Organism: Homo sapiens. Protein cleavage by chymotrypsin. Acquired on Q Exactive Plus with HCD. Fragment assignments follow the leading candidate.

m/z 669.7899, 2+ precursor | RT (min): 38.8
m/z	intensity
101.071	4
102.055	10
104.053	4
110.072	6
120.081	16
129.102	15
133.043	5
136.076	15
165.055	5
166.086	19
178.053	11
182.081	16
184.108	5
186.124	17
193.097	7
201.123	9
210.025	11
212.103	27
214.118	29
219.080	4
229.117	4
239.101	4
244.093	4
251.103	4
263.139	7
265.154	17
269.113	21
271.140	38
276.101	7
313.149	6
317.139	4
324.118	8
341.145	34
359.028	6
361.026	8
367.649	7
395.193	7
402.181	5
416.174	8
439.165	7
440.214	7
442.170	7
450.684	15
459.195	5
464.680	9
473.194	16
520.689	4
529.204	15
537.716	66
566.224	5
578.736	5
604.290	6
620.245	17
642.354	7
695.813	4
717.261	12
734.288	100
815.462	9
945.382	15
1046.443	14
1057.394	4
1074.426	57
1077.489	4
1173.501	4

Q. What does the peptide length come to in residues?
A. 11 residues long.

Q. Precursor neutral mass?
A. Mass (neutral) 1337.565 Da, computed as (m/z − 1.00728) × 2.

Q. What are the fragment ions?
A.
| m/z | ion |
|---|---|
| 102.06 | imm(E) |
| 120.08 | imm(F) |
| 133.04 | a1 |
| 166.09 | y1 |
| 184.11 | internal NP-28 |
| 201.12 | internal EV-28 |
| 212.10 | internal NP |
| 229.12 | internal EV |
| 244.09 | internal EN |
| 265.15 | y2 |
| 317.14 | b2 |
| 341.15 | internal ENP |
| 367.65 | b6(2+) |
| 416.17 | b7(2+) |
| 440.21 | internal PNEV |
| 464.68 | b8-17(2+) |
| 473.19 | b8(2+) |
| 529.20 | b9-17(2+) |
| 537.72 | b9(2+) |
| 578.74 | b10-17(2+) |
| 620.25 | b5 |
| 717.26 | b6-17 |
| 734.29 | b6 |
| 945.38 | b8 |
| 1057.39 | b9-17 |
| 1074.43 | b9 |
| 1173.50 | b10 |

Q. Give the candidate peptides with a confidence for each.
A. C(cam)RSSENPNEVF (high)

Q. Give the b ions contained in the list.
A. b2, b5, b6, b7, b8, b9 and b10.